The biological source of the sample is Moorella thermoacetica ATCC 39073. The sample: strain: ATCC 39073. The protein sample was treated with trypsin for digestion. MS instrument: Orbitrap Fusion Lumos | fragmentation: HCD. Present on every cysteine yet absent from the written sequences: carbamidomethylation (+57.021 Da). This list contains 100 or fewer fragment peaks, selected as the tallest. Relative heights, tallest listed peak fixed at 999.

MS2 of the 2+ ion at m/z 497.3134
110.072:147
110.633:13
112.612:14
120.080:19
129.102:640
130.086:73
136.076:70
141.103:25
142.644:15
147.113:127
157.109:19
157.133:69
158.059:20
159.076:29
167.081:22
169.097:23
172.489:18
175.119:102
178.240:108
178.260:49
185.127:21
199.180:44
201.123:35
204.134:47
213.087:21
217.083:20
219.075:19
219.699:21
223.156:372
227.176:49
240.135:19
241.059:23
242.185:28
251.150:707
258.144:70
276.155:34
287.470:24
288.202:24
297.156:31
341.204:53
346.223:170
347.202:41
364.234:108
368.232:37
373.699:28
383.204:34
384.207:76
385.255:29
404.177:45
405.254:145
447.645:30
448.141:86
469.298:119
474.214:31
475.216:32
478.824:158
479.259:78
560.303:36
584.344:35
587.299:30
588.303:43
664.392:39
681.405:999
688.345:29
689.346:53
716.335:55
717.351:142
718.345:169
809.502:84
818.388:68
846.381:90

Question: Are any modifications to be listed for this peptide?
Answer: No.

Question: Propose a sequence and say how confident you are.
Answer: ALKPAQPLR (98%)

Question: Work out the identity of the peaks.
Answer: 175.119 -> y1 | 288.202 -> y2 | 385.255 -> y3 | 584.344 -> y5 | 681.405 -> y6 | 341.204 -> y6^2 | 809.502 -> y7 | 405.254 -> y7^2 | 185.127 -> b2 | 157.109 -> y1-H2O | 368.232 -> y3-NH3 | 157.133 -> a2 | 297.156 -> int. PAQ

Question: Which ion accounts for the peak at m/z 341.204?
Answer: The ion observed at m/z 341.204 is y6^2. It represents the last 6 residues (PAQPLR), charge 2+.

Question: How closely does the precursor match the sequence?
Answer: Taking 497.3138 as the calculated m/z, the error equals -0.9 ppm.

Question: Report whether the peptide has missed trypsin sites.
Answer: Zero.

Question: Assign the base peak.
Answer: m/z 681.405 is identified as y6, representing the last 6 residues (PAQPLR), charge 1+.